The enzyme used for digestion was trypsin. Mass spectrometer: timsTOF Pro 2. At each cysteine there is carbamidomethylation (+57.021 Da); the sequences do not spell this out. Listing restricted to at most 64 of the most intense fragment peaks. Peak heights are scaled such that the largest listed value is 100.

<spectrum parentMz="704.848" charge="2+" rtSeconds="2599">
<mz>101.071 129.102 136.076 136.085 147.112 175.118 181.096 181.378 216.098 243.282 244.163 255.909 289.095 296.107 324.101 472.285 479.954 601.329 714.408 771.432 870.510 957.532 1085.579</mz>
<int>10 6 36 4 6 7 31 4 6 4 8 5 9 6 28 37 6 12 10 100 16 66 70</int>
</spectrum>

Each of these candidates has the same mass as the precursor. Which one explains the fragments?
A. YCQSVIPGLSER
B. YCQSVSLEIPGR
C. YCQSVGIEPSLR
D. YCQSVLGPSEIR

YCQSVGIEPSLR, labeled C. Ion matches (b and y): 6 for A, 6 for B, 9 for C and 7 for D.

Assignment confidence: 0.99
Labelled peaks:
m/z 101.071: immonium Q
m/z 136.076: immonium Y
m/z 175.118: y1
m/z 216.098: QS internal
m/z 289.095: CQ internal
m/z 296.107: a2
m/z 324.101: b2
m/z 472.285: y4
m/z 601.329: y5
m/z 714.408: y6
m/z 771.432: y7
m/z 870.510: y8
m/z 957.532: y9
m/z 1085.579: y10